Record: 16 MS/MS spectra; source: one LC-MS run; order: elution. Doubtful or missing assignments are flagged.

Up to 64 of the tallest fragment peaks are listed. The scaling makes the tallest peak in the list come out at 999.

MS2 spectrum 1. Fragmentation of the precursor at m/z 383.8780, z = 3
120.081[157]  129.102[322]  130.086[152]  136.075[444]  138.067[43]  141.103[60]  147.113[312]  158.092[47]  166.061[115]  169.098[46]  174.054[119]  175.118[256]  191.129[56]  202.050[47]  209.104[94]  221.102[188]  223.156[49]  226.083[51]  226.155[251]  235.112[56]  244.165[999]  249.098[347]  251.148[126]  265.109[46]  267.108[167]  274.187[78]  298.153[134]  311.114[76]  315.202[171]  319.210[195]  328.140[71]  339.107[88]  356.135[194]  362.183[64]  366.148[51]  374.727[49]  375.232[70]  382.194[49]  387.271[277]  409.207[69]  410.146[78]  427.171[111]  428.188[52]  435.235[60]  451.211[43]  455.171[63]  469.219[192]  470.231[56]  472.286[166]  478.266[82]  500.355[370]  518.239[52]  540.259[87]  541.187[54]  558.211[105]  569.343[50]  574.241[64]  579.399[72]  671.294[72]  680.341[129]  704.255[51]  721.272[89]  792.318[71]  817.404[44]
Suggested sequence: LHMAQPPLSR (high, 90%)
Formula: C50H84N16O13S
Peak annotations: 158.092: y1-NH3+; 175.118: y1+; 223.156: a2+; 251.148: b2+; 375.232: y3+; 382.194: b3+; 472.286: y4+; 569.343: y5+

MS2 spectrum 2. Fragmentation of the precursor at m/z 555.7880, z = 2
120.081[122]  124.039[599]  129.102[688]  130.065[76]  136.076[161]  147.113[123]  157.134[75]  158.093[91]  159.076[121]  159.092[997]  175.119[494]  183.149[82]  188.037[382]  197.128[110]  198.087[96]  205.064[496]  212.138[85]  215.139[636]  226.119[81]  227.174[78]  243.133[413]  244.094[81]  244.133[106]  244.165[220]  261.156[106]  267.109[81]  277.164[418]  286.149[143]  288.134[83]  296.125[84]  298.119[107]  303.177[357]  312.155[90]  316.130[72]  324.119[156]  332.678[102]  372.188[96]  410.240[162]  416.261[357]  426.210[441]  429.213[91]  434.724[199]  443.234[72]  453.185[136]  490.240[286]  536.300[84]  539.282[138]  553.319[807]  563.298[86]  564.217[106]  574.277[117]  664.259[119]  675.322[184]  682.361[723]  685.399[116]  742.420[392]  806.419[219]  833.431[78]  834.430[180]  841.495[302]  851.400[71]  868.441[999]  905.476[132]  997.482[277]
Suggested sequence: LEWEHIQR (very high, 99%)
Formula: C50H75N15O14
Peak annotations: 158.093: y1-NH3+; 159.092: immonium W; 175.119: y1+; 215.139: a2+; 243.133: b2+; 267.109: internal EH; 277.164: y4++; 286.149: y2-NH3+; 288.134: internal EW-CO; 298.119: internal EW-H2O; 303.177: y2+; 316.130: internal EW; 332.678: y5-H2O++; 416.261: y3+; 426.210: y6-NH3++; 429.213: b3+; 434.724: y6++; 453.185: internal WEH; 490.240: y7-H2O++; 553.319: y4+; 682.361: y5+; 868.441: y6+; 997.482: y7+

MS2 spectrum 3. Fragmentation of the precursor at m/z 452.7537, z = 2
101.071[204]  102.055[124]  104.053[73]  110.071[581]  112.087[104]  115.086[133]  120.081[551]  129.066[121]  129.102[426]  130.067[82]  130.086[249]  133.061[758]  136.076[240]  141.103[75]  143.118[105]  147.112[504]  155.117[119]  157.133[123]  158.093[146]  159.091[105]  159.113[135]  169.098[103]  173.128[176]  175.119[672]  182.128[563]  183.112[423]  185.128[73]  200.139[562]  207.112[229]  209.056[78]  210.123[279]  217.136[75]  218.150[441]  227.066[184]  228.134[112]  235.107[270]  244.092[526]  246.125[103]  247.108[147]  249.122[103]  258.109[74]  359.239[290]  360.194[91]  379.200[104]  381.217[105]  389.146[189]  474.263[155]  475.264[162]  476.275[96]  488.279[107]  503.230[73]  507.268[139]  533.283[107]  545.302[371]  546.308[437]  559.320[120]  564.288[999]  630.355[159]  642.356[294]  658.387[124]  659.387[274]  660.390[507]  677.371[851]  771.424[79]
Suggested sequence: QVIGFNAR (very high, 99%)
Formula: C40H65N13O11
Peak annotations: 101.071: a1+; 112.087: immonium R-NH3; 120.081: immonium F; 158.093: y1-NH3+; 175.119: y1+; 200.139: a2+; 210.123: b2-H2O+; 228.134: b2+; 360.194: y3+; 381.217: b4-NH3+; 507.268: y4+; 545.302: b5+; 564.288: y5+; 677.371: y6+

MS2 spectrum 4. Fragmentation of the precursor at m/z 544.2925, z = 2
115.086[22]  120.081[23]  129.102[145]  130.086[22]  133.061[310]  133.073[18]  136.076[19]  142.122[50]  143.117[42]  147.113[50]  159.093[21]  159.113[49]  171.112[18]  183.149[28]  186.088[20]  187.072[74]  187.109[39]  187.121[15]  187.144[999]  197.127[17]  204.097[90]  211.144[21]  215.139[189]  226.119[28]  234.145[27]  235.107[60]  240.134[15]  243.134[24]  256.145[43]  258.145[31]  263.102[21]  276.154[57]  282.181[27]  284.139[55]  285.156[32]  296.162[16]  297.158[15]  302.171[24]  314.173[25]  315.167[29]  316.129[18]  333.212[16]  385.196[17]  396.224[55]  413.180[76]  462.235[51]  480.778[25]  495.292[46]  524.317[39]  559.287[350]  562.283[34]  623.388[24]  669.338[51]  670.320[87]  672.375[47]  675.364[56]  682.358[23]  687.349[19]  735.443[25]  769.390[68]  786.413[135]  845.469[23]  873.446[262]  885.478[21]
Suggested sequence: TISVQPWEK (very high, 99%)
Formula: C50H78N12O15
Peak annotations: 129.102: y1-H2O+; 130.086: y1-NH3+; 147.113: y1+; 159.093: immonium W; 159.113: internal SV-CO; 187.109: internal SV; 187.144: a2+; 197.127: b2-H2O+; 215.139: b2+; 226.119: internal QP; 256.145: internal PW-CO; 258.145: y2-H2O+; 276.154: y2+; 284.139: internal PW; 297.158: internal SVQ-H2O; 302.171: b3+; 315.167: internal SVQ; 316.129: internal WE; 385.196: y6-NH3++; 413.180: internal PWE; 462.235: y3+; 559.287: y4+; 669.338: y5-H2O+; 670.320: y5-NH3+; 687.349: y5+; 769.390: y6-NH3+; 786.413: y6+; 873.446: y7+
Probably mixed in: EIAVLGGDVSK (2+), giving 234.145: y2+; 243.134: b2+; 314.173: b3+; 333.212: y3+; 562.283: y6+; 675.364: y7+; 845.469: y9+

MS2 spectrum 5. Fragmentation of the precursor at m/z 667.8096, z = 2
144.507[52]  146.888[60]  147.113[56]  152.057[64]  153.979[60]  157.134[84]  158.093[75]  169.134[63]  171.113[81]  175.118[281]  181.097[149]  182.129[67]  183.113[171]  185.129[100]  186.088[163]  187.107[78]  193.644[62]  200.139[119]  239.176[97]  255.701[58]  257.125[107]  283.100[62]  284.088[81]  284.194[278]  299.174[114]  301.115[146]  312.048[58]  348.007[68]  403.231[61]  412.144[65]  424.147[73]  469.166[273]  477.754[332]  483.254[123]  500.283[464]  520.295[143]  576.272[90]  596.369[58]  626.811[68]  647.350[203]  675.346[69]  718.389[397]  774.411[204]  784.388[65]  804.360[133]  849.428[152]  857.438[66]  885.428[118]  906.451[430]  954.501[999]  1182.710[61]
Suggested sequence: ENGQGMAFPVER (very high, 99%)
Formula: C56H87N17O19S
Peak annotations: 158.093: y1-NH3+; 175.118: y1+; 283.100: b3-H2O+; 284.088: b3-NH3+; 301.115: b3+; 403.231: y3+; 412.144: b4-NH3+; 469.166: b5-NH3+; 483.254: y4-NH3+; 500.283: y4+; 647.350: y5+; 718.389: y6+; 849.428: y7+; 906.451: y8+

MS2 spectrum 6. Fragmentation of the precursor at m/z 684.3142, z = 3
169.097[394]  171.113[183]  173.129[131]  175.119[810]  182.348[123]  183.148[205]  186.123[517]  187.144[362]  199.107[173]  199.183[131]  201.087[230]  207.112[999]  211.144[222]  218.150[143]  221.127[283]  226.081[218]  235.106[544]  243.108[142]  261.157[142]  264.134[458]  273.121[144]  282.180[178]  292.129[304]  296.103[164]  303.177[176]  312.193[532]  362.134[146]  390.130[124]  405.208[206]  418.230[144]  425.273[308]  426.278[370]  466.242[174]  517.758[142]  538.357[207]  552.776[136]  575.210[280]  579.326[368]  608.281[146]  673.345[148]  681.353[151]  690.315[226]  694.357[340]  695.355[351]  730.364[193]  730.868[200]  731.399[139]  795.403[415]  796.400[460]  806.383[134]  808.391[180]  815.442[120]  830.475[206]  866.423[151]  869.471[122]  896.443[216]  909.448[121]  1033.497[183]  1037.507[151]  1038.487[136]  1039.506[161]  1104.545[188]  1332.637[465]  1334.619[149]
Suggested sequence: [-17.0265]-QDYQGMLQAHSQYLGSNK (high, 90%)
Formula: C88H131N25O30S
Peak annotations: 261.157: y2+; 362.134: a3+; 390.130: b3+; 405.208: y4+; 552.776: y10++; 575.210: b5+; 608.281: y11-NH3++; 673.345: y12++; 681.353: y6+; 730.364: y13-NH3++; 730.868: y13-NH3++ M+1; 896.443: y8+; 1033.497: y9+; 1104.545: y10+
Probably mixed in: TPLIISGQAENQTDLYQR (3+), giving 175.119: y1+; 199.107: b2+; 303.177: y2+; 312.193: b3+; 425.273: b4+; 466.242: y3+; 538.357: b5+; 579.326: y4+; 795.403: y6+; 1037.507: y8+

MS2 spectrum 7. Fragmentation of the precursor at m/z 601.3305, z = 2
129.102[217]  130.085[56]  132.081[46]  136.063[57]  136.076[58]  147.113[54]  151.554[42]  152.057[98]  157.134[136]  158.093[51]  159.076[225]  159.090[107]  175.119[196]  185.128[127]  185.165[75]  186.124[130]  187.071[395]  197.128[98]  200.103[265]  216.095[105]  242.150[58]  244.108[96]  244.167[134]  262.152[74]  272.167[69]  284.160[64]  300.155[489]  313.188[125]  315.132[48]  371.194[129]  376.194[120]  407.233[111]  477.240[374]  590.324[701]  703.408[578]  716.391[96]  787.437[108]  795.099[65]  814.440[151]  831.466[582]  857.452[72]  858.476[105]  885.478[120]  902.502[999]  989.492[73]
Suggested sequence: DAIAQILTNSR (very high, 99%)
Formula: C50H88N16O18
Peak annotations: 157.134: internal AI-CO; 158.093: y1-NH3+; 159.076: a2+; 175.119: y1+; 185.128: internal AI; 187.071: b2+; 200.103: internal AQ; 216.095: internal TN; 242.150: internal QI; 262.152: y2+; 300.155: b3+; 313.188: internal IAQ; 371.194: b4+; 376.194: y3+; 407.233: y7-H2O++; 477.240: y4+; 590.324: y5+; 703.408: y6+; 814.440: y7-NH3+; 831.466: y7+; 885.478: y8-NH3+; 902.502: y8+

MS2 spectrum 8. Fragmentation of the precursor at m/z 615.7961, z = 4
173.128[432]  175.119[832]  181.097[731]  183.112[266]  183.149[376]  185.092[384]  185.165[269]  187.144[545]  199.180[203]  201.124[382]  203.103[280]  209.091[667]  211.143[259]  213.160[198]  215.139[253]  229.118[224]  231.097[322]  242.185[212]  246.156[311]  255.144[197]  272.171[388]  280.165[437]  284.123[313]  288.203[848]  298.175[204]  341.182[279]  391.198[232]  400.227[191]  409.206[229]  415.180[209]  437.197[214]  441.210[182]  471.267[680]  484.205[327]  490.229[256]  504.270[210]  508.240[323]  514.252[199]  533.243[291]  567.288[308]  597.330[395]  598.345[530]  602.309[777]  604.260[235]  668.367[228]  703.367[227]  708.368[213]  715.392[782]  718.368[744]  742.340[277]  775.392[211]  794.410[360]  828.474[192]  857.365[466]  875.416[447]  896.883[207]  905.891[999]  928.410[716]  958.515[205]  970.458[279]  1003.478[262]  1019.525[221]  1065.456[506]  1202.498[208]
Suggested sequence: [-17.0265]-QPVTIKPGGSYFHHADSFAMMR (very high, 99%)
Formula: C111H162N30O30S2
Peak annotations: 175.119: y1+; 181.097: a2+; 209.091: b2+; 280.165: a3+; 298.175: internal PVT; 391.198: b4-H2O+; 409.206: b4+; 437.197: y3+; 490.229: y4-H2O+; 508.240: y4+; 533.243: y9++; 604.260: y16+++; 742.340: y6+; 857.365: y7+; 896.883: y16-H2O++; 905.891: y16++; 928.410: y8+; 1003.478: b19-H2O++; 1065.456: y9+; 1202.498: y10+

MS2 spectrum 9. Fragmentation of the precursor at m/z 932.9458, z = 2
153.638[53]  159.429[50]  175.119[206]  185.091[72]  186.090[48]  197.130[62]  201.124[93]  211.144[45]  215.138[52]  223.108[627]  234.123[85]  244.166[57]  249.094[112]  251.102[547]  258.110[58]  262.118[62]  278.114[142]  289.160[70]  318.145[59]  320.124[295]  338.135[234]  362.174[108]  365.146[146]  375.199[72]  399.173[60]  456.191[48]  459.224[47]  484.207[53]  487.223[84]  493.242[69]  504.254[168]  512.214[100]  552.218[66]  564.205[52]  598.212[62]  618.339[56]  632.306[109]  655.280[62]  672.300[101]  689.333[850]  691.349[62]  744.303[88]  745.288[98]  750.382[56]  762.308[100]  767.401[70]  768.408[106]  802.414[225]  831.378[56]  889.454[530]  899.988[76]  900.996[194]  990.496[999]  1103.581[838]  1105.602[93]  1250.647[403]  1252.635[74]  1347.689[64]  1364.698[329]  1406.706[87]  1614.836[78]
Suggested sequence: SYSYNFLTSIGQNTNR (very high, 99%)
Formula: C81H121N23O28
Peak annotations: 175.119: y1+; 197.130: internal LT-H2O; 201.124: internal SI; 215.138: internal LT; 223.108: a2+; 234.123: internal NF-CO; 251.102: b2+; 262.118: internal NF; 278.114: internal YN; 289.160: y2+; 320.124: b3-H2O+; 338.135: b3+; 365.146: internal SYN; 487.223: y4-NH3+; 504.254: y4+; 512.214: internal SYNF; 598.212: b5-NH3+; 632.306: y5+; 672.300: y6-NH3+; 689.333: y6+; 744.303: b6-H2O+; 745.288: b6-NH3+; 762.308: b6+; 802.414: y7+; 889.454: y8+; 990.496: y9+; 1103.581: y10+; 1250.647: y11+; 1364.698: y12+

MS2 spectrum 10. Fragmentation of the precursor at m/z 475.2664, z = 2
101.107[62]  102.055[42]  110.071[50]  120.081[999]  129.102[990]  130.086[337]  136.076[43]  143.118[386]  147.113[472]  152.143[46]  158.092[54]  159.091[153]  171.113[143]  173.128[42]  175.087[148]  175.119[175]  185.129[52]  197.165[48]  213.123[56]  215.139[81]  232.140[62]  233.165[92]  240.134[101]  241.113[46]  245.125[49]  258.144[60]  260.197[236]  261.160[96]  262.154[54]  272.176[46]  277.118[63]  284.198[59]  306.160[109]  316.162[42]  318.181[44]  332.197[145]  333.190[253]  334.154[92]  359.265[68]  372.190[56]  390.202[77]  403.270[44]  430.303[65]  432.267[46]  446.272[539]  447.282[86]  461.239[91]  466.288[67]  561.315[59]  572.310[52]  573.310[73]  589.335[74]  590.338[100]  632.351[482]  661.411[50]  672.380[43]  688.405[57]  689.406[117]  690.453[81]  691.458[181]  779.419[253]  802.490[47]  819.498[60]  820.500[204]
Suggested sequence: GLFWLASR (very high, 99%)
Formula: C46H68N12O10
Peak annotations: 120.081: immonium F; 143.118: a2+; 158.092: y1-NH3+; 159.091: immonium W; 171.113: b2+; 175.119: y1+; 245.125: y2-NH3+; 262.154: y2+; 316.162: y3-NH3+; 318.181: b3+; 333.190: y3+; 446.272: y4+; 632.351: y5+; 779.419: y6+

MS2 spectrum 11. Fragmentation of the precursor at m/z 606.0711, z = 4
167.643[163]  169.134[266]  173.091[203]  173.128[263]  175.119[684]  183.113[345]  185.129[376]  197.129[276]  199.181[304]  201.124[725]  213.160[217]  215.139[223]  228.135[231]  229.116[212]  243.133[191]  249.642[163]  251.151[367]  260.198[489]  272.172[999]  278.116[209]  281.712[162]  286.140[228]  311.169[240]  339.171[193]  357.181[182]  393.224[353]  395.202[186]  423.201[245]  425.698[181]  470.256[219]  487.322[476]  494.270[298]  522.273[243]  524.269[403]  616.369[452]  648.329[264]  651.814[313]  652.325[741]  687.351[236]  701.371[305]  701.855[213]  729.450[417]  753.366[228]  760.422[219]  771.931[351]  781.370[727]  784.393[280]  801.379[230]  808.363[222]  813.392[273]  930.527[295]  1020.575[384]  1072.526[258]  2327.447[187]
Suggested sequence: AAIHMQEVGIDHVYQLEGGILK (high, 90%)
Formula: C108H173N29O32S
Peak annotations: 228.135: internal GGI; 260.198: y2+; 286.140: internal EVG; 393.224: b4+; 423.201: internal GIDH; 487.322: y5+; 524.269: b5+; 616.369: y6+; 651.814: b12++; 652.325: b6+; 729.450: y7+; 781.370: b7+; 1020.575: y9+; 1072.526: b20-H2O++

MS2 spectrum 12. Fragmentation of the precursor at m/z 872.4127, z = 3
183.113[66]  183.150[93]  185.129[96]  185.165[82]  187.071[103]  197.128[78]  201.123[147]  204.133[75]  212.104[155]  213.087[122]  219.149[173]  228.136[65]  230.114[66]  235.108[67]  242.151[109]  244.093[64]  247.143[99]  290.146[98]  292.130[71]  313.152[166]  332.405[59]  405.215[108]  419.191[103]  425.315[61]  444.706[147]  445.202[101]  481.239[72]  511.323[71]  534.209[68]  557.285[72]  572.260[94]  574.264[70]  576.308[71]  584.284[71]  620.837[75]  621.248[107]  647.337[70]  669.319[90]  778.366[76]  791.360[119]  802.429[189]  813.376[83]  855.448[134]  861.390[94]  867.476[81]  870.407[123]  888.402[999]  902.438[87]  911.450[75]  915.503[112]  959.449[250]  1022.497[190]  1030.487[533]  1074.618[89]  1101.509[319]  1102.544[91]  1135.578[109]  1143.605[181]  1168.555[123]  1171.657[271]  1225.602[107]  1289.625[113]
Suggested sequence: AMPNTPALAGMGMTGLAAAPGLSDEDR (high, 90%)
Formula: C108H179N31O38S3
Peak annotations: 242.151: internal LAG; 290.146: y2+; 313.152: internal PNT; 419.191: y3+; 444.706: y8++; 481.239: internal PNTPA; 534.209: y4+; 621.248: y5+; 791.360: y7+; 870.407: y8-H2O+; 888.402: y8+; 959.449: y9+; 1030.487: y10+; 1101.509: y11+

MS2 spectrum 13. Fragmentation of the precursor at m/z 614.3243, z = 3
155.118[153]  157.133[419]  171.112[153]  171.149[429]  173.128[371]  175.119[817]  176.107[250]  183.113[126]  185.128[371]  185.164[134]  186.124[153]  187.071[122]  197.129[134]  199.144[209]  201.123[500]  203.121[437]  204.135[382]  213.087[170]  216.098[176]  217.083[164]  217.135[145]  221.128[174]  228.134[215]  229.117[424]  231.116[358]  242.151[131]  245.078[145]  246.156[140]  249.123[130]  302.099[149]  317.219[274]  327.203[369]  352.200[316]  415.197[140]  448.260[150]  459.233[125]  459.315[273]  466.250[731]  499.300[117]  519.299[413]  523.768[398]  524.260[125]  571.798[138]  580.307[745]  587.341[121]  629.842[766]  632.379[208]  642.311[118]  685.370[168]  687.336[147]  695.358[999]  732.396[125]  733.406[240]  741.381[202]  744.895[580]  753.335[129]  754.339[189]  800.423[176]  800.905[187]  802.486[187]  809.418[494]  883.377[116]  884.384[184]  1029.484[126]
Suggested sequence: FTETMLSQTGLIAMIGK (high, 90%)
Formula: C81H137N19O25S2
Peak annotations: 186.124: y2-H2O+; 204.135: y2+; 221.128: a2+; 231.116: b2-H2O+; 249.123: b2+; 317.219: y3+; 448.260: y4+; 519.299: y5+; 632.379: y6+; 732.396: y14++; 802.486: y8+

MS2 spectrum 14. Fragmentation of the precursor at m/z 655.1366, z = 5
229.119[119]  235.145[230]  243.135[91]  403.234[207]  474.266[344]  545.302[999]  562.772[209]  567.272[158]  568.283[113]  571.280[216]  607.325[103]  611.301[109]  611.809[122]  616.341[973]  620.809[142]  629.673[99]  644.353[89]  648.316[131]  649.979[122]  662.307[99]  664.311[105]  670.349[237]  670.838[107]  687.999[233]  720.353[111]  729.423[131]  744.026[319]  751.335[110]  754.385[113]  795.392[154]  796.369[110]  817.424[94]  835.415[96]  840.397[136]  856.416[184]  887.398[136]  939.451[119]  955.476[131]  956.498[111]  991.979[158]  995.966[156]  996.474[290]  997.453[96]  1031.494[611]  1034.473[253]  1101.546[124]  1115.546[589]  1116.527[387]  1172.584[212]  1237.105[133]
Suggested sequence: FTLFEHHGATVVVDDAHNAPALEALAAALDR (high, 90%)
Formula: C146H223N41O45
Peak annotations: 229.119: internal LD; 243.135: internal LE; 403.234: y3+; 474.266: y4+; 545.302: y5+; 571.280: b10++; 611.809: b11-H2O++; 616.341: y6+; 620.809: b11++; 664.311: b18+++; 670.349: b12++; 687.999: b19+++; 720.353: b20+++; 729.423: y7+; 744.026: b21+++; 995.966: b18++; 996.474: b18++ M+1; 1031.494: b19++; 1115.546: b21++

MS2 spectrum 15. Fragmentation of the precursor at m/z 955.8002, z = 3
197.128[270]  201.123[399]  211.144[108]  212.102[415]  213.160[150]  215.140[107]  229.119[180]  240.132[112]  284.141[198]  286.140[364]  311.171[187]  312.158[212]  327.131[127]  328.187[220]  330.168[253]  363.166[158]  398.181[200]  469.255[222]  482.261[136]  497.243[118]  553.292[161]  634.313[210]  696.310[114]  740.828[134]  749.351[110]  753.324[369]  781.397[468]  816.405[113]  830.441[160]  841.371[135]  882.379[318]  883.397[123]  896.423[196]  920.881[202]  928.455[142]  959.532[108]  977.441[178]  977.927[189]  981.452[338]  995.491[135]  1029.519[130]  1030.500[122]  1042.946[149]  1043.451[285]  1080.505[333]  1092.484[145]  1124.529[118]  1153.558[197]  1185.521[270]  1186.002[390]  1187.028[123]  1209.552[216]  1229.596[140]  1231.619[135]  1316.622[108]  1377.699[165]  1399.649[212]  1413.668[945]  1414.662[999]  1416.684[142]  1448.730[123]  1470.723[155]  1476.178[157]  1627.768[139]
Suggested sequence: EGVITVEDGKSLADELEVVEGMQFDR (high, 90%)
Formula: C122H197N31O46S
Peak annotations: 286.140: b3+; 482.261: b5-H2O+; 696.310: y5+; 753.324: y6+; 882.379: y7+; 981.452: y8+; 1080.505: y9+; 1209.552: y10+

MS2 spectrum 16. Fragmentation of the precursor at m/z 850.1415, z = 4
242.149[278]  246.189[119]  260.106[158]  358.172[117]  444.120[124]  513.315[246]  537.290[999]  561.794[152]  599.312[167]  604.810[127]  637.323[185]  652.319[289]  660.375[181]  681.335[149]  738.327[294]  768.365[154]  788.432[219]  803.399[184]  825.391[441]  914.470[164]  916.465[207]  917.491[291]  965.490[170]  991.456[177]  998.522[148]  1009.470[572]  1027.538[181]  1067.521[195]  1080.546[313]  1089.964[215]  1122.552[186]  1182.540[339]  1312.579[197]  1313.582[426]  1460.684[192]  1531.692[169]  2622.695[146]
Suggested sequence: DAHPM[+15.9949]AVLTGLVGAMSAFYHDAMDIDDPHQR (low, 60%)
Peak annotations: 260.106: internal GAM; 537.290: y4+; 561.794: b11++; 652.319: y5+; 738.327: b7+; 991.456: b10-H2O+; 1009.470: b10+; 1122.552: b11+; 1312.579: y11+

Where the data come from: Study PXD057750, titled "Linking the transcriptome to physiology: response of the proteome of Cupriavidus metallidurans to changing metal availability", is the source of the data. Species of origin: Cupriavidus metallidurans CH34. Cupriavidus metallidurans CH34 and its plasmid-free derivative AE104 were challenged with a toxic metal mix or starved of metals with EDTA and compared with untreated controls. Label-free bottom-up proteomics measured the proteome changes after 3 hours (1.5 cell duplications), in soluble and membrane fractions. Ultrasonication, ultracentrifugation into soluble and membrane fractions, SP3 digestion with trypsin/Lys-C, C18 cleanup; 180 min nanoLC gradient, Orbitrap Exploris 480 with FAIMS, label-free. Sample details: medium: Tris-buffered mineral salt medium with sodium gluconate. Digestion enzyme: trypsin. Measured on Orbitrap Exploris 480 (HCD).